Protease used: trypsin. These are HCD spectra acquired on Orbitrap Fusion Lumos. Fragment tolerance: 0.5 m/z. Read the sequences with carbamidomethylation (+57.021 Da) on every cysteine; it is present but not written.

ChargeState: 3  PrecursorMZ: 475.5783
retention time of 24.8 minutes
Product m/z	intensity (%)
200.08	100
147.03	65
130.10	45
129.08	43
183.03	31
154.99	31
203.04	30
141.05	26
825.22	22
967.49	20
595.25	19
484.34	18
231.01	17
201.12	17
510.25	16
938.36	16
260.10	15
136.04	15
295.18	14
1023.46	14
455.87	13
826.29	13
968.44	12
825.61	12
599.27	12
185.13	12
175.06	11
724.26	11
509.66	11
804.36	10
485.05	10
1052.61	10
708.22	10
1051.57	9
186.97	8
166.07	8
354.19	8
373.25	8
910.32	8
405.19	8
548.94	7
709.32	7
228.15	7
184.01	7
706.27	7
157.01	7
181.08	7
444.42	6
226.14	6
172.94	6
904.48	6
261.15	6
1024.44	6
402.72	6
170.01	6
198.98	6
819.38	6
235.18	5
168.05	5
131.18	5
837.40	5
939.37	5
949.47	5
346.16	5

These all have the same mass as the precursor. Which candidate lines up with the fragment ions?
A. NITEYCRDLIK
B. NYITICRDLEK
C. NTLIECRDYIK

Answer: A
How many b and y ions does each candidate match? 12 for A, 1 for B and 4 for C.

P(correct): 99%
Annotated peaks: 129.08 y_1-H2O, 136.04 immonium Y, 147.03 y_1, 200.08 a_2, 228.15 b_2, 260.10 y_2, 373.25 y_3, 402.72 y_6++, 484.34 y_7++, 548.94 y_8++, 599.27 y_9++, 804.36 y_6, 949.47 y_7-H2O, 967.49 y_7, 968.44 y_7 iso1